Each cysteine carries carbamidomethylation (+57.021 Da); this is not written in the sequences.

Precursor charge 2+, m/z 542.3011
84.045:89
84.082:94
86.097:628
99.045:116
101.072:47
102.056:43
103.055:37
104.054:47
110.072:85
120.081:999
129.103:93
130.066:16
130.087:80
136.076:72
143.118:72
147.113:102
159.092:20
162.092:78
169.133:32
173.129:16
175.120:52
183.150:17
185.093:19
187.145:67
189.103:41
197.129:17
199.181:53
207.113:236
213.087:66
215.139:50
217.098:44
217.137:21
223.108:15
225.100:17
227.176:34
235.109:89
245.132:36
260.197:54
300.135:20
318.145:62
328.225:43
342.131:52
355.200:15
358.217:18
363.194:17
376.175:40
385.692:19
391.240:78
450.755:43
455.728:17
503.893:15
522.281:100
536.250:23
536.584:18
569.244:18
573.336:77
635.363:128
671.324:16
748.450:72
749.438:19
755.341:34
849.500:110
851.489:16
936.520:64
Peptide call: FSTLLMMLK
Probability correct: 99%
Formula: C50H86N10O12S2; Matched intensity: 70%; Protein match: Histone-lysine N-methyltransferase, H3 lysine-36 specific (NSD1, Q96L73); Location: 907-915; Protein's organism: Homo sapiens
What each peak is: {"84.082": "imm(K-NH3)", "86.097": "imm(L/I)", "104.054": "imm(M)", "120.081": "imm(F)", "129.103": "y1-H2O", "130.087": "y1-NH3", "147.113": "y1", "187.145": "int. TL-CO", "197.129": "int. TL-H2O", "199.181": "int. LL-CO", "207.113": "a2", "215.139": "int. TL", "217.098": "b2-H2O", "217.137": "int. LM-CO", "227.176": "int. LL", "235.109": "b2", "245.132": "int. LM", "260.197": "y2", "318.145": "b3-H2O", "328.225": "int. TLL", "358.217": "int. LLM", "376.175": "int. LMM", "391.240": "y3", "522.281": "y4", "635.363": "y5", "748.450": "y6", "849.500": "y7"}

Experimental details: The biological material was derived from Homo sapiens. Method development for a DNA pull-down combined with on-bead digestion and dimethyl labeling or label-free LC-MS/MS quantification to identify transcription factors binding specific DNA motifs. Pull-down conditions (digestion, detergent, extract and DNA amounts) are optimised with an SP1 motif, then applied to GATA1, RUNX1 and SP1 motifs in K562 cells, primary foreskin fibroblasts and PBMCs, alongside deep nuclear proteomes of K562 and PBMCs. Conditions of this sample: treatment: SP1 motif DNA; method: label-free; digestion: trypsin and LysC. Digestion protease: trypsin. Fragmentation used: HCD.